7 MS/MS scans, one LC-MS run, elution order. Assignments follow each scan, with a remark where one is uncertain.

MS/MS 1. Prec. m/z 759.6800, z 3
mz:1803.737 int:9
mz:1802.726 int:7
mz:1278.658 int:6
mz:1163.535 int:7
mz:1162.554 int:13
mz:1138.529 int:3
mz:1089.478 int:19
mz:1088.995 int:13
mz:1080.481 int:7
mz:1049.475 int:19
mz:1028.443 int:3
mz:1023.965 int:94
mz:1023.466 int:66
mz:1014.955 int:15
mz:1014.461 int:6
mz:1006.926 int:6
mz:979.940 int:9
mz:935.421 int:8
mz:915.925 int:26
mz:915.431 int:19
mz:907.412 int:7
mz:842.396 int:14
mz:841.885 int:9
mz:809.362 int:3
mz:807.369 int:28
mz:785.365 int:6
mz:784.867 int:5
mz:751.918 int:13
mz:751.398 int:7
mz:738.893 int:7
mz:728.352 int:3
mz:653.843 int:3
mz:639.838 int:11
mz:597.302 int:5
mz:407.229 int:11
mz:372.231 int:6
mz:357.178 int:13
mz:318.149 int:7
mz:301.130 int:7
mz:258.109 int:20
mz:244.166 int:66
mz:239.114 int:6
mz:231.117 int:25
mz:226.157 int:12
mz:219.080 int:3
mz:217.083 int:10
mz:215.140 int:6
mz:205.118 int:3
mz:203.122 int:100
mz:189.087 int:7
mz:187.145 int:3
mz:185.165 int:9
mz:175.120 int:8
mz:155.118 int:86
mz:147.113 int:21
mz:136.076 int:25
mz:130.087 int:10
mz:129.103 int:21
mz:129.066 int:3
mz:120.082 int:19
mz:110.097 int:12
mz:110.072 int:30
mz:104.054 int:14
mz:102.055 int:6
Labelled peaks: 147.113 -> y1+ +K, 244.166 -> y2+ +P, 407.229 -> y3+ +Y, 597.302 -> y9++, 784.867 -> y12++ +NNF, 841.885 -> y13++ +N, 915.431 -> y14++ +F, 979.940 -> y15++ +E, 1023.466 -> y16++ +S, 1088.995 -> y17++ +M, 231.117 -> b2+ +VM, 318.149 -> b3+ +S, 935.421 -> b15++, 129.103 -> y1-H2O+, 130.087 -> y1-NH3+, 226.157 -> y2-H2O+, 1014.461 -> y16-H2O++, 1014.955 -> y16-NH3++, 1080.481 -> y17-NH3++, 203.122 -> a2+, 189.087 -> int. SE-CO, 217.083 -> int. SE, 219.080 -> int. MS, 102.055 -> immonium E, 104.054 -> immonium M, 120.082 -> immonium F, 136.076 -> immonium Y, 785.365 -> y12++ isotope, 915.925 -> y14++ isotope, 1023.965 -> y16++ isotope
Candidate: VMSEFNNNFRQQMENYPK as its M+1 isotope
Match probability: 0.90
Other possibilities: -
Source protein: CD63 antigen (CD63, P08962)

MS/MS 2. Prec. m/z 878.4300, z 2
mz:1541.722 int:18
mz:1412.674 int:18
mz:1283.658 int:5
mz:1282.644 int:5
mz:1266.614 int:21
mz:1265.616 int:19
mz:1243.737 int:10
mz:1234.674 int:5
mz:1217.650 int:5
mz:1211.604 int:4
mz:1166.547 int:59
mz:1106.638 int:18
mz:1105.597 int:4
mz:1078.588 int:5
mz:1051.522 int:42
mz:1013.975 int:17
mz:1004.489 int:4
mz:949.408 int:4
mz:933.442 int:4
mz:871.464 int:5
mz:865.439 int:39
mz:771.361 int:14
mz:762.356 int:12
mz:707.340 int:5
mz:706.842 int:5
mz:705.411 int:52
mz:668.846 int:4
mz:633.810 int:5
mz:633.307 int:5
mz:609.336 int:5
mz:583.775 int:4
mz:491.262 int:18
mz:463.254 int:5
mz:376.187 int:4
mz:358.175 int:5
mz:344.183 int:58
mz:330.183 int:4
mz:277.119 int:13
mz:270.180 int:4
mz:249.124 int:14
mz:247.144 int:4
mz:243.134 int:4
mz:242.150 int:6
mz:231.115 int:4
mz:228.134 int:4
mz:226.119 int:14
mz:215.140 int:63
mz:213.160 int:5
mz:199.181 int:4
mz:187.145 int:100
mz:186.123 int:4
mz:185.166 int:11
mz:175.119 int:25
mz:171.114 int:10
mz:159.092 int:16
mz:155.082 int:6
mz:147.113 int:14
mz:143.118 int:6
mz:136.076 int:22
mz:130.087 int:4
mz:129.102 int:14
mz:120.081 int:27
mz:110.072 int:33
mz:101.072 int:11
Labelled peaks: 705.411 -> y7+, 865.439 -> y8+ +C[Carbamidomethyl], 1051.522 -> y9+ +W, 1166.547 -> y10+ +D, 583.775 -> y10++, 1265.616 -> y11+ +V, 633.307 -> y11++, 1412.674 -> y12+ +F, 706.842 -> y12++, 1541.722 -> y13+ +Q[Deamidated], 771.361 -> y13++, 215.140 -> b2+ +TI, 344.183 -> b3+ +Q[Deamidated], 491.262 -> b4+ +F, 762.356 -> y13-H2O++, 187.145 -> a2+, 243.134 -> int. IQ[Deamidated], 247.144 -> int. FV, 249.124 -> int. Q[Deamidated]F-CO, 277.119 -> int. Q[Deamidated]F, 376.187 -> int. Q[Deamidated]FV, 120.081 -> immonium F, 159.092 -> immonium W, 633.810 -> y11++ isotope, 707.340 -> y12++ isotope, 1266.614 -> y11+ isotope
Candidate: TIQ[Deamidated]FVDWC[Carbamidomethyl]PTGFKVG
Match probability: 0.90
Other possibilities: -

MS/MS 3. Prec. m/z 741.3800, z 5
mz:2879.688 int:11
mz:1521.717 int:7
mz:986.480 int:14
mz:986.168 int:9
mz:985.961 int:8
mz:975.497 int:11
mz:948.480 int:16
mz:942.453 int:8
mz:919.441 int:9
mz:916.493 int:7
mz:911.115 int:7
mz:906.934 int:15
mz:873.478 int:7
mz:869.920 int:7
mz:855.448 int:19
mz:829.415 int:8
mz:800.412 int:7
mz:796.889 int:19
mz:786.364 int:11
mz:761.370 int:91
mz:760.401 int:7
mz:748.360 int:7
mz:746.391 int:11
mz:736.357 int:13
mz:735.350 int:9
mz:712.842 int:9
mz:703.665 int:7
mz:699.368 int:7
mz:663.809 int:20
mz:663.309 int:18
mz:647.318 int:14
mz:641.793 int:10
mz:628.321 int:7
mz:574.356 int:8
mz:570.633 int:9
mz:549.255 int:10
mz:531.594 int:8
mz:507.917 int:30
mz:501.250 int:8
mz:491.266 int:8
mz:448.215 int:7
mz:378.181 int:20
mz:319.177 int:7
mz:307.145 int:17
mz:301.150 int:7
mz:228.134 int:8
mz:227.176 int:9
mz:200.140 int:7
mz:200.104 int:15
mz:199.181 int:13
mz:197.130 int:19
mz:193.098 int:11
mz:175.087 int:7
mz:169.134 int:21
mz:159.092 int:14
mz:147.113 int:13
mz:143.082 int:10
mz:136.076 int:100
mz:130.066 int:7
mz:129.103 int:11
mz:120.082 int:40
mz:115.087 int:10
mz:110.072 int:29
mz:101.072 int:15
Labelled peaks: 147.113 -> y1+ +K, 307.145 -> y2+ +C[Carbamidomethyl], 378.181 -> y3+ +A, 491.266 -> y4+ +I, 628.321 -> y5+ +H, 699.368 -> y6+ +A, 800.412 -> y7+ +T, 549.255 -> y9++ +C[Carbamidomethyl]H, 663.309 -> y11++ +LD, 712.842 -> y12++ +V, 761.370 -> y13++ +P, 507.917 -> y13+++, 796.889 -> y14++ +A, 531.594 -> y14+++, 906.934 -> y16++ +GY, 942.453 -> y17++ +A, 985.961 -> y18++ +S, 948.480 -> y26+++, 986.168 -> y27+++ +I, 143.082 -> b2+ +AA, 200.104 -> b3+ +G, 448.215 -> b5+ +FT, 647.318 -> b7+ +AQ, 746.391 -> b8+ +V, 129.103 -> y1-H2O+, 501.250 -> b6-H2O+, 115.087 -> a2+, 169.134 -> int. PV-CO, 197.130 -> int. PV, 199.181 -> int. II-CO, 200.140 -> int. QV-CO, 227.176 -> int. II, 228.134 -> int. QV, 301.150 -> int. TAQ, 101.072 -> immonium Q, 110.072 -> immonium H, 120.082 -> immonium F, 136.076 -> immonium Y, 663.809 -> y11++ isotope
Candidate: AAGFTAQVIILNHPGQISAGYAPVLDC[Carbamidomethyl]HTAHIAC[Carbamidomethyl]K as its M+1 isotope
Match probability: 0.70
Other possibilities: AAGFTAQVIILN[Deamidated]HPGQISAGYAPVLDC[Carbamidomethyl]HTAHIAC[Carbamidomethyl]K, 0.10; AAGFTAQVIILNHPGQ[Deamidated]ISAGYAPVLDC[Carbamidomethyl]HTAHIAC[Carbamidomethyl]K, 0.05
Source protein: Elongation factor 1-alpha 1 (EEF1A1, P68104)

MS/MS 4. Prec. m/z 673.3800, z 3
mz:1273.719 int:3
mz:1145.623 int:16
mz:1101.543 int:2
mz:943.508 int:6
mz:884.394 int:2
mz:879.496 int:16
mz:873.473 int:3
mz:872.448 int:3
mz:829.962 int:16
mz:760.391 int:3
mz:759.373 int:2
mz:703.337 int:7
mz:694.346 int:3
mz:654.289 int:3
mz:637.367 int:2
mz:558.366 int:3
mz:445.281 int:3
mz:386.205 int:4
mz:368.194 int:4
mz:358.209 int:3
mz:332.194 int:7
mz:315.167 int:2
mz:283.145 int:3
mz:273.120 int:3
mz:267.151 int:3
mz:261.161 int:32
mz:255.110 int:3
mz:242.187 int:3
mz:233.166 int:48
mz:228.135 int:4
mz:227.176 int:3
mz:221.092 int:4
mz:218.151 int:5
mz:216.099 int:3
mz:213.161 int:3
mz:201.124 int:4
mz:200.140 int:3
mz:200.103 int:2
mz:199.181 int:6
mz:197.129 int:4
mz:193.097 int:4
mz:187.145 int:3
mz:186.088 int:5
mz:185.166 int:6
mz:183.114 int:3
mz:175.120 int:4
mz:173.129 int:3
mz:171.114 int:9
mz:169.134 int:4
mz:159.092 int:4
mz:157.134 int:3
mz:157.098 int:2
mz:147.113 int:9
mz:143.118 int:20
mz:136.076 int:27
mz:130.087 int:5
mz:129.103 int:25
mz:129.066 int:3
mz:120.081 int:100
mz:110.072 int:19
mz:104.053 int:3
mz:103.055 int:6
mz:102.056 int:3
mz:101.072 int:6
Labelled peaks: 147.113 -> y1+ +K, 218.151 -> y2+ +A, 332.194 -> y3+ +N, 445.281 -> y4+ +I, 558.366 -> y5+ +I, 1145.623 -> y10+, 1273.719 -> y11+ +K, 637.367 -> y11++, 829.962 -> y16++, 879.496 -> y17++ +V, 261.161 -> b2+ +FL, 129.103 -> y1-H2O+, 130.087 -> y1-NH3+, 200.140 -> y2-H2O+, 201.124 -> y2-NH3+, 315.167 -> y3-NH3+, 233.166 -> a2+, 101.072 -> int. GA-CO, 129.066 -> int. GA, 157.098 -> int. VG, 185.166 -> int. LV-CO, 186.088 -> int. NA, 199.181 -> int. II-CO, 213.161 -> int. LV, 216.099 -> int. GAS, 227.176 -> int. II, 228.135 -> int. IN, 242.187 -> int. LK, 273.120 -> int. GGAS, 102.056 -> immonium E, 120.081 -> immonium F
Candidate: FLVGGASLKPEFVDIINAK
Match probability: 0.99
Other possibilities: -
Source protein: Triosephosphate isomerase (TPI1, P60174)

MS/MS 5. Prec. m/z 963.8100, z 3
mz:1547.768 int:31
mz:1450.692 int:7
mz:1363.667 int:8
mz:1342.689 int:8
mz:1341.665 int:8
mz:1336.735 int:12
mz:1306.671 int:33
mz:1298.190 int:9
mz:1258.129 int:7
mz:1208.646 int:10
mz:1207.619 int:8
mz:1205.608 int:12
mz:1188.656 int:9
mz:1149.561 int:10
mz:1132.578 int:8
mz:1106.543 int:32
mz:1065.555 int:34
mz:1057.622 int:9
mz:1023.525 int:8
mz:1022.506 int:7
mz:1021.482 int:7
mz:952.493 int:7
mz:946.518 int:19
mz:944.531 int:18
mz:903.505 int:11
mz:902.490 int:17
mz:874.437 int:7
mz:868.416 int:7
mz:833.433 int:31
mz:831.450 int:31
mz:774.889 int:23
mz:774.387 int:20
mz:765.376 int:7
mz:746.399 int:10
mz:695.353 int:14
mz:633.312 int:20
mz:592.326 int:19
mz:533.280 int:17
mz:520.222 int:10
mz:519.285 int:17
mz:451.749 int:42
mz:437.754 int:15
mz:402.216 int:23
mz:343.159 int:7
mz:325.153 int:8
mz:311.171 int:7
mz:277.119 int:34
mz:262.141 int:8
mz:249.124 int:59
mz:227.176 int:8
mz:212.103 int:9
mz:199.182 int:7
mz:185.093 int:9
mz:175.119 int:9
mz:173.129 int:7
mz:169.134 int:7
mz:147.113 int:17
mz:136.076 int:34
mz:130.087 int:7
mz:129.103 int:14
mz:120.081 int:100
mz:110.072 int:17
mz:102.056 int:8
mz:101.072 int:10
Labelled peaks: 147.113 -> y1+ +K, 262.141 -> y2+ +D, 520.222 -> y4+ +EE, 633.312 -> y5+ +L, 746.399 -> y6+ +I, 833.433 -> y7+ +S, 946.518 -> y8+ +L, 1106.543 -> y9+ +C[Carbamidomethyl], 1205.608 -> y10+ +V, 1306.671 -> y11+ +T, 1363.667 -> y12+ +G, 1450.692 -> y13+ +S, 1547.768 -> y14+ +P, 774.387 -> y14++, 1258.129 -> y22++, 277.119 -> b2+ +FE, 1341.665 -> b11+, 129.103 -> y1-H2O+, 130.087 -> y1-NH3+, 765.376 -> y14-H2O++, 249.124 -> a2+, 185.093 -> int. PS, 199.182 -> int. IL-CO, 212.103 -> int. PN, 227.176 -> int. IL, 311.171 -> int. PNV, 592.326 -> int. PPLFH, 102.056 -> immonium E, 110.072 -> immonium H, 120.081 -> immonium F, 136.076 -> immonium Y, 774.889 -> y14++ isotope
Candidate: FEPPLFHPNVYPSGTVC[Carbamidomethyl]LSILEEDK as its M+1 isotope
Match probability: 0.90
Other possibilities: -
Source protein: SUMO-conjugating enzyme UBC9 (UBE2I, P63279)

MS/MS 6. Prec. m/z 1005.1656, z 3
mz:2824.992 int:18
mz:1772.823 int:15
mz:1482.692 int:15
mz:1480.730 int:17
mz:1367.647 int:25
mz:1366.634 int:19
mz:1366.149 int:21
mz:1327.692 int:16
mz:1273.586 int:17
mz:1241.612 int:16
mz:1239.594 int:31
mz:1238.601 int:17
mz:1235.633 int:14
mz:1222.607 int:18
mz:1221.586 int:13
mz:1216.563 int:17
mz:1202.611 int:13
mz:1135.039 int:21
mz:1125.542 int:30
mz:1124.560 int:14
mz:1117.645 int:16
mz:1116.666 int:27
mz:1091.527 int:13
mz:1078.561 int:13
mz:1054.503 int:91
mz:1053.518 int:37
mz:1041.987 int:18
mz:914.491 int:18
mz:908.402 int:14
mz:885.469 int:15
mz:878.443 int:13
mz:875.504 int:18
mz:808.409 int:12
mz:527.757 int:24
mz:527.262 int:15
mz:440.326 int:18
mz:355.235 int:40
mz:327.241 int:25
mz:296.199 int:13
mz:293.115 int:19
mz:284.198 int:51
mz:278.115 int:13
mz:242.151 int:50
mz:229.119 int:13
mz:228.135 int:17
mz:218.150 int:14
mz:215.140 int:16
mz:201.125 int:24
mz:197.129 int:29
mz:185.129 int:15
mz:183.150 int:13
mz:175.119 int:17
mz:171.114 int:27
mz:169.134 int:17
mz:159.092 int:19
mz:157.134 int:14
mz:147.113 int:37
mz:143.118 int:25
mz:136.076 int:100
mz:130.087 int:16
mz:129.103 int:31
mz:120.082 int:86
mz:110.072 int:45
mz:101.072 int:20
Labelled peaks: 147.113 -> y1+ +K, 218.150 -> y2+ +A, 1053.518 -> y9+, 527.262 -> y9++, 1124.560 -> y10+ +A, 1238.601 -> y11+ +N, 1367.647 -> y12+ +Q[Deamidated], 1480.730 -> y13+ +I, 1772.823 -> y15+ +YE, 1041.987 -> y17++ +FY, 1091.527 -> y18++ +V, 1135.039 -> y19++ +S, 1216.563 -> y20++ +Y, 1273.586 -> y21++ +N, 171.114 -> b2+ +LG, 284.198 -> b3+ +L, 355.235 -> b4+ +A, 129.103 -> y1-H2O+, 130.087 -> y1-NH3+, 201.125 -> y2-NH3+, 1221.586 -> y11-NH3+, 914.491 -> b9-NH3+, 143.118 -> a2+, 327.241 -> a4+, 157.134 -> int. LA-CO, 185.129 -> int. LA, 228.135 -> int. LN, 242.151 -> int. GLA, 278.115 -> int. NY, 293.115 -> int. YE, 101.072 -> immonium Q, 110.072 -> immonium H, 120.082 -> immonium F, 136.076 -> immonium Y
Candidate: LGLALNYSVFYYEIQ[Deamidated]NAPEQAC[Carbamidomethyl]HLAK
Match probability: 0.65
Other possibilities: LGLALNYSVFYYEIQN[Deamidated]APEQAC[Carbamidomethyl]HLAK, 0.20; LGLALNYSVFYYEIQNAPEQ[Deamidated]AC[Carbamidomethyl]HLAK, 0.10
Source protein: 14-3-3 protein gamma (YWHAG, P61981)

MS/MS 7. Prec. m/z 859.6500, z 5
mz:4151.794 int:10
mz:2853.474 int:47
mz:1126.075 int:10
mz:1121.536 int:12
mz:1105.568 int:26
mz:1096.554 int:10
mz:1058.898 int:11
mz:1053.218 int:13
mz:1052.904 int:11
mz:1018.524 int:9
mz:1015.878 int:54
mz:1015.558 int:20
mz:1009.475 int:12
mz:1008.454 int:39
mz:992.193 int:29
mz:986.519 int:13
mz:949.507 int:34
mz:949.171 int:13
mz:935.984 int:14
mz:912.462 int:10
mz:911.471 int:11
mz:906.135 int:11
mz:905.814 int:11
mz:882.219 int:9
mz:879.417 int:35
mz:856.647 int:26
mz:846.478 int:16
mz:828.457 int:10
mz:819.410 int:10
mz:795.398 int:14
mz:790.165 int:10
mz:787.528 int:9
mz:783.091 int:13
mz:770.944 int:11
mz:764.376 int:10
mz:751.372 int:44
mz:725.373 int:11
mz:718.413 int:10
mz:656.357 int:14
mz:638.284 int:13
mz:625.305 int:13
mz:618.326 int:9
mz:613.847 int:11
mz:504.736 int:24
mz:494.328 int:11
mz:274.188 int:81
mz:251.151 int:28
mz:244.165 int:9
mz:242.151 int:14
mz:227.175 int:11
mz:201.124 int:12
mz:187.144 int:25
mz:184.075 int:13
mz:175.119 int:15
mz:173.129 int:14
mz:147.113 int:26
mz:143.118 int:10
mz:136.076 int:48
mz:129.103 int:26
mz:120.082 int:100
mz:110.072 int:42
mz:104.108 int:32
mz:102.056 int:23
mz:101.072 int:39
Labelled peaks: 175.119 -> y1+ +R, 274.188 -> y2+ +V, 613.847 -> y11++, 770.944 -> y14++ +VSK, 828.457 -> y15++ +D, 783.091 -> y21+++, 911.471 -> y24+++ +QEQ, 949.171 -> y25+++ +I, 1015.558 -> y27+++ +AQ, 251.151 -> b2+ +LH, 638.284 -> b5+ +EEE, 751.372 -> b6+ +I, 879.417 -> b7+ +Q, 1008.454 -> b8+ +E, 504.736 -> b8++, 1121.536 -> b9+ +L, 625.305 -> b10++ +Q, 101.072 -> immonium Q, 102.056 -> immonium E, 110.072 -> immonium H, 949.507 -> y25+++ isotope
Candidate: LHEEEIQELQAQIQEQHVQIDVDVSKPDLTAALRDVR as its M+1 isotope
Match probability: 0.85
Other possibilities: -
Source protein: Vimentin (VIM, P08670)

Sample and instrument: The sample was prepared from Homo sapiens. Sample conditions: material: cells; extract: HLA class I bound peptides (immunoprecipitation); fraction: SCX fraction 3. Fragmentation by HCD.